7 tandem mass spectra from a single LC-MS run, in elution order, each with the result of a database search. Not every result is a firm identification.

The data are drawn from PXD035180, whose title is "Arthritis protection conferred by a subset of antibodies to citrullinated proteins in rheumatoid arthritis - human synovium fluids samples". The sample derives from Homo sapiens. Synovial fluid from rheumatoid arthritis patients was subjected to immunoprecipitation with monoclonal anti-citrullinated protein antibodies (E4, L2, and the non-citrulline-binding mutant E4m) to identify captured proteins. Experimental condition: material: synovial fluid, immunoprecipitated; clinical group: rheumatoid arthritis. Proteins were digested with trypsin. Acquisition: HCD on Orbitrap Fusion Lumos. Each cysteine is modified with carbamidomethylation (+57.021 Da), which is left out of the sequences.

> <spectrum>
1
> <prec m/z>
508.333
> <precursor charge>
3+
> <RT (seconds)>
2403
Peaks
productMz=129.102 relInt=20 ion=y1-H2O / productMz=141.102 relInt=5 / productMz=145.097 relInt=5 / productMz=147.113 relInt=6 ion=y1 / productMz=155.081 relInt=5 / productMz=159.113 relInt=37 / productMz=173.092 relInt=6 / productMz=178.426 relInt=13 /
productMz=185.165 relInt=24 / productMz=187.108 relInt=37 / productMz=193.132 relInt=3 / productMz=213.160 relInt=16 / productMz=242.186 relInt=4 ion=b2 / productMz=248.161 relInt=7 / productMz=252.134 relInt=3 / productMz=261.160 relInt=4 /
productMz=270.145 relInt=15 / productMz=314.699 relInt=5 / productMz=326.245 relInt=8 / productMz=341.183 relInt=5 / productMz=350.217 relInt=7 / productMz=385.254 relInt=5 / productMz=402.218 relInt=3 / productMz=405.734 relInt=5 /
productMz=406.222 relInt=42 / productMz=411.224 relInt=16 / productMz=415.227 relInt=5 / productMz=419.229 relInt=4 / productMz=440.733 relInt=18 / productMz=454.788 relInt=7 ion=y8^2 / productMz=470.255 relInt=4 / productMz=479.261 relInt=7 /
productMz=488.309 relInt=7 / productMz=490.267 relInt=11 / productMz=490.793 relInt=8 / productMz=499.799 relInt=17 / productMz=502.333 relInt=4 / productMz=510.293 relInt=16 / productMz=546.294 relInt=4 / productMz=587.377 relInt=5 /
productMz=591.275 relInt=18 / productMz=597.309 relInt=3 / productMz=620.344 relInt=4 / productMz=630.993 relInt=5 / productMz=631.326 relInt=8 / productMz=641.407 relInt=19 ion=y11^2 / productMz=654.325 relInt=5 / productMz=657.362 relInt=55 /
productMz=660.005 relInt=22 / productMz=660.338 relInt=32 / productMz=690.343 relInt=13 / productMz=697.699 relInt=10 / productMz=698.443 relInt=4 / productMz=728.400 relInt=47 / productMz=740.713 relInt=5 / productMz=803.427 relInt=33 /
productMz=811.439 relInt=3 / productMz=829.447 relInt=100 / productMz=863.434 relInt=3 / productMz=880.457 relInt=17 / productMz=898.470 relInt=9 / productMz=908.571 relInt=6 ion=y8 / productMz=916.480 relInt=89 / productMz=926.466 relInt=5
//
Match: LKFIIPSPKRPVK
Confidence: 0.90
Not ruled out: -
Elemental formula: C74H127N19O15 | Monoisotopic mass: 1521.9759 Da | Matched intensity: 7% | Bonds covered: 3 of 12 | Neutral mass: 1521.977 Da

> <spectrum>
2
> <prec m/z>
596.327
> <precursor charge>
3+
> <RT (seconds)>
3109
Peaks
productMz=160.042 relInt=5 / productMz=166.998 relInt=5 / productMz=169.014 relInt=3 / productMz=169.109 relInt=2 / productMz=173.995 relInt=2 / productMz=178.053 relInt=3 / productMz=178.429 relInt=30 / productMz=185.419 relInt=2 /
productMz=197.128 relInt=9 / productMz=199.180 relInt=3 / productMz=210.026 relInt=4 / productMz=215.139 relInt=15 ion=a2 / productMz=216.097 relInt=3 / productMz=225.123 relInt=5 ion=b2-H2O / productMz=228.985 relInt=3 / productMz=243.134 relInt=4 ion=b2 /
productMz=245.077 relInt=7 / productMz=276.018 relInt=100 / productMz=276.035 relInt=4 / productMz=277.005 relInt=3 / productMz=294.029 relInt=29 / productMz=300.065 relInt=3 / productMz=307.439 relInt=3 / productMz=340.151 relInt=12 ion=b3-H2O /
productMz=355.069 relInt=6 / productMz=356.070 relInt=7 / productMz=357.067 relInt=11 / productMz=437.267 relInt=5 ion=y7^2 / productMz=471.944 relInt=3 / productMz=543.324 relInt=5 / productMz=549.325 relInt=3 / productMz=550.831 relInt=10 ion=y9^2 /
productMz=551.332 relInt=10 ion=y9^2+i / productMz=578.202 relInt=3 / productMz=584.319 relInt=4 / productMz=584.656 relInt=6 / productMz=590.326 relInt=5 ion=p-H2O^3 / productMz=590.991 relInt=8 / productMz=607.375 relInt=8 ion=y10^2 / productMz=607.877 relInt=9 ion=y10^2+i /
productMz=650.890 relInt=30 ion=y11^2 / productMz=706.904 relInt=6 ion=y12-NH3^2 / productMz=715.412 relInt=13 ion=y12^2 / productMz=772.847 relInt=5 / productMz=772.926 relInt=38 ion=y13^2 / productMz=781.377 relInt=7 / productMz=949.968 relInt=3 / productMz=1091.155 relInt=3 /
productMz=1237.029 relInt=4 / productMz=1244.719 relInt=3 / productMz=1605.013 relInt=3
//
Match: ELDESLQVAERLTRK
Confidence: 0.90
Not ruled out: -
Elemental formula: C75H131N23O27 | Monoisotopic mass: 1785.9585 Da | Matched intensity: 35% | Bonds covered: 6 of 14 | Neutral mass: 1785.959 Da

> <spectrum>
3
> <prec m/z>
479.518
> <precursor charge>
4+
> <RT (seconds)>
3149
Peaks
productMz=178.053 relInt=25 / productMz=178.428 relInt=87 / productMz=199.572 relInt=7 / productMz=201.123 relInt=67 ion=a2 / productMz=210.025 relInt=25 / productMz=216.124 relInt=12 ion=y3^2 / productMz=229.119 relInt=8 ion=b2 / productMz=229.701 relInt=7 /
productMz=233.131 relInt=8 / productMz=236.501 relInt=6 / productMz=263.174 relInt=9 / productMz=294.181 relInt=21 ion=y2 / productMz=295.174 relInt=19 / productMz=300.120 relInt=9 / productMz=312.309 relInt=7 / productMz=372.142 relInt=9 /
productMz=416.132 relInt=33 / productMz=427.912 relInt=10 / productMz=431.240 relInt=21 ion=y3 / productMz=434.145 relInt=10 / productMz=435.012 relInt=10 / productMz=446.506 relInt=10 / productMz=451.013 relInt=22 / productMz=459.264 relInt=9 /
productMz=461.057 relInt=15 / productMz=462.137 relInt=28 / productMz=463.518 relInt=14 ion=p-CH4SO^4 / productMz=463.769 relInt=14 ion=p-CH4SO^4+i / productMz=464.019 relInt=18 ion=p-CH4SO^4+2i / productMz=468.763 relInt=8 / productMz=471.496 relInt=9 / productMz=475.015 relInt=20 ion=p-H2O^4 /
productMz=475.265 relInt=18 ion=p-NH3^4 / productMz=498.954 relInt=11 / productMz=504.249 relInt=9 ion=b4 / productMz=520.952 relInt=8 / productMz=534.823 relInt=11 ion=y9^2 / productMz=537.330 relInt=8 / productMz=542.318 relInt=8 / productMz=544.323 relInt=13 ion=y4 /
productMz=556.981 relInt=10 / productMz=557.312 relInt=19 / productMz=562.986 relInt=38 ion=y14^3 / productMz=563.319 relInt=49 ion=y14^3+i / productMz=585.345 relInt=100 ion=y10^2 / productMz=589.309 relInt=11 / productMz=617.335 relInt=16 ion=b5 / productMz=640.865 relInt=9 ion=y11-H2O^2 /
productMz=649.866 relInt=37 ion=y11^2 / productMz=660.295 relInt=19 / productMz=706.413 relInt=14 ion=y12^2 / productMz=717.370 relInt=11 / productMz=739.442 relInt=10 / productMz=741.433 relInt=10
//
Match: DLKM(ox)LETVRTPALHFK
Confidence: 0.99
Not ruled out: -
Elemental formula: C86H143N23O24S | Monoisotopic mass: 1914.0397 Da | Matched intensity: 50% | Bonds covered: 8 of 15 | Neutral mass: 1914.043 Da

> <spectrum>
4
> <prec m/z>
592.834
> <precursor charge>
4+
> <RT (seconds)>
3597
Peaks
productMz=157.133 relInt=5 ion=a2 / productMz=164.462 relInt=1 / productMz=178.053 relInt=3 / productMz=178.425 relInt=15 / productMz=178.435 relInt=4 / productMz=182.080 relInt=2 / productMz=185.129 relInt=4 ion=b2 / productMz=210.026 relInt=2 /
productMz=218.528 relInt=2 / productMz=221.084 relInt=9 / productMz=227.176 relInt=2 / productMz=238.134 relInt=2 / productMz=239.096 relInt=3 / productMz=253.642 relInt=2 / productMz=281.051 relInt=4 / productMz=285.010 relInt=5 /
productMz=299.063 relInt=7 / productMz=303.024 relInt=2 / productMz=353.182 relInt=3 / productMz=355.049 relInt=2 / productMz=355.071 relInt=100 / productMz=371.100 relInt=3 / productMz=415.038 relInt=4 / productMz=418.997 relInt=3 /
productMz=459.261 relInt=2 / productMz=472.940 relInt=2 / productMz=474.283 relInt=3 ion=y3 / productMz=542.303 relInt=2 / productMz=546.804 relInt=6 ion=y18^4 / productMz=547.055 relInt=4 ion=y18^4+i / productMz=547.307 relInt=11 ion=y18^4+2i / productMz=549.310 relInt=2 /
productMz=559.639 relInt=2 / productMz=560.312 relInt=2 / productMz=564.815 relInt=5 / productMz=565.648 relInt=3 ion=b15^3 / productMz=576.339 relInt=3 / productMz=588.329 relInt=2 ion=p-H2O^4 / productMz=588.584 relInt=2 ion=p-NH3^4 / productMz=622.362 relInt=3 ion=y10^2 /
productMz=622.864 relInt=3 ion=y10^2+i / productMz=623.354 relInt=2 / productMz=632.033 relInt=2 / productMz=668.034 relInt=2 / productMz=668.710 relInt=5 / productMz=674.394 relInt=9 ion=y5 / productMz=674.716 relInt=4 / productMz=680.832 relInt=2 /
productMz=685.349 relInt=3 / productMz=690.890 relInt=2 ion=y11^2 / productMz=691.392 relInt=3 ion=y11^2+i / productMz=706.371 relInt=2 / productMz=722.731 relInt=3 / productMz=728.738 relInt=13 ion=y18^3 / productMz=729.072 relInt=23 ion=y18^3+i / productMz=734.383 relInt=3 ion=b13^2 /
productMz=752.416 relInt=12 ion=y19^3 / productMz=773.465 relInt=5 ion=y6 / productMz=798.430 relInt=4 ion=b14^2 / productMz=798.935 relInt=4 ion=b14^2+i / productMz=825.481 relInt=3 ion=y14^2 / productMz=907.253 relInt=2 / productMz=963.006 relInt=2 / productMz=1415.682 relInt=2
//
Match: LAYQDKGVLHNEVKVSILWR
Confidence: 0.90
Not ruled out: -
Elemental formula: C109H174N30O29 | Monoisotopic mass: 2367.3063 Da | Matched intensity: 36% | Bonds covered: 9 of 19 | Neutral mass: 2367.307 Da

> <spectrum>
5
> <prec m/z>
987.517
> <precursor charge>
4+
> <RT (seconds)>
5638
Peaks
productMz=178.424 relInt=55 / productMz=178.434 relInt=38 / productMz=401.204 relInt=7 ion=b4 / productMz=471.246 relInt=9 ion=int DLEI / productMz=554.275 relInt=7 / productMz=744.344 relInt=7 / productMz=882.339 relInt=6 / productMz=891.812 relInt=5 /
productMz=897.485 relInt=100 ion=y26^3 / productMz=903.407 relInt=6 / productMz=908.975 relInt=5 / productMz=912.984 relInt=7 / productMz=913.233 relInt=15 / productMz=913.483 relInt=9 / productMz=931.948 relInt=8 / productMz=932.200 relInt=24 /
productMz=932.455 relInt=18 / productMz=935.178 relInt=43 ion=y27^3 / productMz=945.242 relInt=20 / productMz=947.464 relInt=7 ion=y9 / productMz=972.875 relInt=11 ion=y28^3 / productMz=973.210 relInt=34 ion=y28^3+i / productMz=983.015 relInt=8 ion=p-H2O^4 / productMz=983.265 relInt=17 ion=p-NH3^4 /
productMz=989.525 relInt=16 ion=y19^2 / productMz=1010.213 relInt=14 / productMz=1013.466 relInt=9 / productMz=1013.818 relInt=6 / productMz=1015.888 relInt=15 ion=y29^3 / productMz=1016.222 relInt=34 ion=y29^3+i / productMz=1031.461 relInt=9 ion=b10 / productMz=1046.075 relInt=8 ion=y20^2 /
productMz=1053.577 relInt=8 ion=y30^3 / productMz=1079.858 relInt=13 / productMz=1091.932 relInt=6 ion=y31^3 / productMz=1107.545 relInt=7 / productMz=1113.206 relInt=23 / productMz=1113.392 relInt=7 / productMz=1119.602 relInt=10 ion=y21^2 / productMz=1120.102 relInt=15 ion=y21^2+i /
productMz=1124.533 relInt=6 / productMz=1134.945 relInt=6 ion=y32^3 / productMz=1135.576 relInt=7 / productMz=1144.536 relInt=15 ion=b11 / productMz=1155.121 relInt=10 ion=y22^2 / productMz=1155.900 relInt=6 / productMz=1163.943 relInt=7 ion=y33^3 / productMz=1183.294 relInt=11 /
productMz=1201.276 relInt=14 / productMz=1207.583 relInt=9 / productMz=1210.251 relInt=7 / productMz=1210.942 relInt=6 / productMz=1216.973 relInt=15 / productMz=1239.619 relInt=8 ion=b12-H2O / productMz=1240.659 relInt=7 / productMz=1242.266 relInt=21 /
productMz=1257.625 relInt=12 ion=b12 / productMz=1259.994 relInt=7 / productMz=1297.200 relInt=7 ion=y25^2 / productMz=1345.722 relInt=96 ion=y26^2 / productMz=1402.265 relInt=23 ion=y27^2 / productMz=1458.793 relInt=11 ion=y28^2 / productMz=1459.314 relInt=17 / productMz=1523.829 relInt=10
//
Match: GIETGSEDLEILPNGLAFISSGLKYPGIKSFNPNSPGK
Confidence: 0.90
Not ruled out: -
Elemental formula: C178H280N44O57 | Monoisotopic mass: 3946.0364 Da | Matched intensity: 55% | Bonds covered: 15 of 37 | Neutral mass: 3946.039 Da

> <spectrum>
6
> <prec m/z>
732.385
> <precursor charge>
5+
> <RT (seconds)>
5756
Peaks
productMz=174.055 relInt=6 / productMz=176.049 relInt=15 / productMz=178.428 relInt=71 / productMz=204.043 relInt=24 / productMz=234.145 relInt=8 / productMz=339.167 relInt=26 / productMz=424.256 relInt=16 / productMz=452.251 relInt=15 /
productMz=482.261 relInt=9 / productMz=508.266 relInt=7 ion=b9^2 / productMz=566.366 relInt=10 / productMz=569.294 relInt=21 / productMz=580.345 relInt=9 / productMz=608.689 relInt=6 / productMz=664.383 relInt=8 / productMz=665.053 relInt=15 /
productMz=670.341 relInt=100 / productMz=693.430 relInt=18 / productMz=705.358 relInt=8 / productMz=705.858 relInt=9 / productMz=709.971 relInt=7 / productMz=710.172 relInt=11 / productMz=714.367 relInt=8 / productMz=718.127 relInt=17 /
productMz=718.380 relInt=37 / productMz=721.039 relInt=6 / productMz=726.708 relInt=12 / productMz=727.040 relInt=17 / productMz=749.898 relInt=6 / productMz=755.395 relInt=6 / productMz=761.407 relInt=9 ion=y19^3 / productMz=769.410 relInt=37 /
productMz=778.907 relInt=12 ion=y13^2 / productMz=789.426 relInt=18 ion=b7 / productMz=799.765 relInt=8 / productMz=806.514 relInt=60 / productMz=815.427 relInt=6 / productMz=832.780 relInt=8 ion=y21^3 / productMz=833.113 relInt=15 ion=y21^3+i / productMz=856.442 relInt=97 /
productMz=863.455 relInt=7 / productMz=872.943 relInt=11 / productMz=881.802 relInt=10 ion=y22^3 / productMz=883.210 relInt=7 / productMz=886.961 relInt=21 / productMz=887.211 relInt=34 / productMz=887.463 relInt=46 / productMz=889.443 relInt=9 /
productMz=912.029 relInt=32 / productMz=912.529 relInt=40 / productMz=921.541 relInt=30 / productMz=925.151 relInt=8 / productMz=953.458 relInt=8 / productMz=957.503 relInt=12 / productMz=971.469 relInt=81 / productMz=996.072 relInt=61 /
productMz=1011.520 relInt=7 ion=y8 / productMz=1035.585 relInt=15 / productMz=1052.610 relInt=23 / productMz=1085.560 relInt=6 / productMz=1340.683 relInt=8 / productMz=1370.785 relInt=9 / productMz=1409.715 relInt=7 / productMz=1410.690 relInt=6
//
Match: IPSRFSTPEFTILNTFHIPSFTIDFVEM(ox)KVK
Confidence: 0.60
Not ruled out: -
Neutral mass: 3656.889 Da

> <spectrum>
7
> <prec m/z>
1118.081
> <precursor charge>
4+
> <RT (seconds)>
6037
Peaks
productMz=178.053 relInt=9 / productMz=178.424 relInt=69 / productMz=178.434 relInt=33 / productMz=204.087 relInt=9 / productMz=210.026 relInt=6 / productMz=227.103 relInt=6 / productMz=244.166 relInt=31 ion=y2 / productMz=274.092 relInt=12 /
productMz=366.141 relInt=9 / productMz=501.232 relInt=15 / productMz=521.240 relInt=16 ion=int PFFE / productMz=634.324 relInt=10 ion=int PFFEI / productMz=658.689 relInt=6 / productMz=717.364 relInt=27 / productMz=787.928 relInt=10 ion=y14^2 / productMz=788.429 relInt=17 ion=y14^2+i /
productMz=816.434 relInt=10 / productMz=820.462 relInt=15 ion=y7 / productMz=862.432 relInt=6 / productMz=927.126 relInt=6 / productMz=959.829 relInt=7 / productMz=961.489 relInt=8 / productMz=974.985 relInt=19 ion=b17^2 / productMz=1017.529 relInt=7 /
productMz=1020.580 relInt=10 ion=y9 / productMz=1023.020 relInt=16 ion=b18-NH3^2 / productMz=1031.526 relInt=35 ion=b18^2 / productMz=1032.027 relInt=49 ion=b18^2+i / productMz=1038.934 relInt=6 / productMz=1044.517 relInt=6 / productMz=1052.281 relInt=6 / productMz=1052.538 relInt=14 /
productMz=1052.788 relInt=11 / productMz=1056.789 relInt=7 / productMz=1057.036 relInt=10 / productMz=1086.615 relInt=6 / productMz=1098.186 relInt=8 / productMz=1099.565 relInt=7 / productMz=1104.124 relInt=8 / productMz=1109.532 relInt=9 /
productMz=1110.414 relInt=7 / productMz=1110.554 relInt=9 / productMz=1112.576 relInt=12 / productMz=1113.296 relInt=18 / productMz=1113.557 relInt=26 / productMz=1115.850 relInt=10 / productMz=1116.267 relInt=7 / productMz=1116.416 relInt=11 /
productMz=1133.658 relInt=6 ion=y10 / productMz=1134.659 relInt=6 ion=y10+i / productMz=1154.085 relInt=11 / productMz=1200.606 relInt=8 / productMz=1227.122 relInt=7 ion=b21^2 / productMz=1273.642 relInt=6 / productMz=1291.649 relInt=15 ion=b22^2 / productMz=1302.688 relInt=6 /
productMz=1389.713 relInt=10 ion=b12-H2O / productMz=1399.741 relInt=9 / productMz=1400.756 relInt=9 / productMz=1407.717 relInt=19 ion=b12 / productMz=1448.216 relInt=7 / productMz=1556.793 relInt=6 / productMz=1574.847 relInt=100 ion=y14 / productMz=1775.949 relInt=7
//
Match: FPEVDVLTKYSQPEDSLIPFFEITVPESQLTVSQFTLPK
Confidence: 0.90
Not ruled out: -
Elemental formula: C209H318N44O64 | Monoisotopic mass: 4468.2982 Da | Matched intensity: 43% | Bonds covered: 10 of 38 | Neutral mass: 4468.295 Da